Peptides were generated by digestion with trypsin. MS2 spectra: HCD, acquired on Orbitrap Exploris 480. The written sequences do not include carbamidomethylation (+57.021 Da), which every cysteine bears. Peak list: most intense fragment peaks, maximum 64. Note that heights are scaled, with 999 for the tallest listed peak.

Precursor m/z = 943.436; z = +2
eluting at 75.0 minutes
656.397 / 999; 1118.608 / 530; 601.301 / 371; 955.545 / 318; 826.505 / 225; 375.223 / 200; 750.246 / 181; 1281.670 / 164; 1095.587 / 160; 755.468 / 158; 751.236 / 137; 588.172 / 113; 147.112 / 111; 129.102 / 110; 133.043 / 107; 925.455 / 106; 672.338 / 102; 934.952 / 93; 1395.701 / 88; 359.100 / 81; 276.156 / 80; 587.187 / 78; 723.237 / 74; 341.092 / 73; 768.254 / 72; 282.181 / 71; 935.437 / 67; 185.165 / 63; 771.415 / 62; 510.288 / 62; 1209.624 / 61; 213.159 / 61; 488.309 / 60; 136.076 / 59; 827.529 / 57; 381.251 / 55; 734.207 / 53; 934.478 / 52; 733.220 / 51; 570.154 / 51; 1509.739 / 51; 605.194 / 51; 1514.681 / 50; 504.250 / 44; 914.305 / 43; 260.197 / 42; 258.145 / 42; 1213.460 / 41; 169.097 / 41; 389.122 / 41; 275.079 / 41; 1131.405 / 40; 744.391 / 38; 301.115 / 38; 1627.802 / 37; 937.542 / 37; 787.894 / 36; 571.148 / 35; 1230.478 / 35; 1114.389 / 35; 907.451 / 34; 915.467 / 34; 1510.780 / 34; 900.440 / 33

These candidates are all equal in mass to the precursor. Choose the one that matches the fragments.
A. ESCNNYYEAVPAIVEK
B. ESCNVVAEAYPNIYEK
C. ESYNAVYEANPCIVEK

Option A.

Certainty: 0.99
Peak assignments: {"656.40": "y6+", "1118.61": "y10+", "955.55": "y9+", "826.51": "y8+", "375.22": "y3+", "750.25": "b6-H2O+", "1281.67": "y11+", "755.47": "y7+", "751.24": "b6-NH3+", "588.17": "b5-NH3+", "147.11": "y1+", "129.10": "y1-H2O+", "133.04": "imm. C(cam)", "1395.70": "y12+", "359.10": "b3-H2O+", "276.16": "y2+", "587.19": "b5-H2O+", "768.25": "b6+", "282.18": "int PAI", "185.17": "int IV-CO", "510.29": "int PAIVE", "213.16": "int IV", "488.31": "y4+", "136.08": "imm. Y", "381.25": "int VPAI", "1509.74": "y13+", "605.19": "b5+", "914.31": "b7-NH3+", "258.15": "y2-H2O+", "1213.46": "b10-NH3+", "169.10": "int PA", "389.12": "int CNN", "275.08": "int CN", "1131.41": "b9+", "937.54": "y9-H2O+", "1230.48": "b10+", "1114.39": "b9-NH3+"}